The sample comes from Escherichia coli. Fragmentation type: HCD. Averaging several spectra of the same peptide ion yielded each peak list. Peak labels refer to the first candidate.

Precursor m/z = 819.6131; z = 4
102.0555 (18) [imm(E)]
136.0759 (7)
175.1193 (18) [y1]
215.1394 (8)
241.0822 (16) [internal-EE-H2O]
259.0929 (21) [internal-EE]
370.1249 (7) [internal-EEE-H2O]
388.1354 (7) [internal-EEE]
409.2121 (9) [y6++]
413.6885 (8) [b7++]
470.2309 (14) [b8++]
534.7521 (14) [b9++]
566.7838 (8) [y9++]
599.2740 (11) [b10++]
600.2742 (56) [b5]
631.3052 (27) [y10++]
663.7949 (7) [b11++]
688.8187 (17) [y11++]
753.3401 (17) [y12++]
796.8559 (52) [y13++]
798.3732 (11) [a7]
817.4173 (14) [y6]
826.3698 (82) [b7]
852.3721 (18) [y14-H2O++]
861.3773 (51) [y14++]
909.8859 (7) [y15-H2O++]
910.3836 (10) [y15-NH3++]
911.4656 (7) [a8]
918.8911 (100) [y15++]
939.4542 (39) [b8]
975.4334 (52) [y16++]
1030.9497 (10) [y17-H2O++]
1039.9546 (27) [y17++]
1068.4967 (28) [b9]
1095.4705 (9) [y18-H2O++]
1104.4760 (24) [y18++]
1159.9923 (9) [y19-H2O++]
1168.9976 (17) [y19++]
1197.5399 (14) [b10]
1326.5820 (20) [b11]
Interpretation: ARNEEPEIEEELDESEDETVDEERVER [0.99]
Modified residues: none
Chemical formula: C131H207N37O61
Monoisotopic mass: 3274.4233 Da
Order taken from the database: A1-E5, P6-E7, T19-D21, E22-E26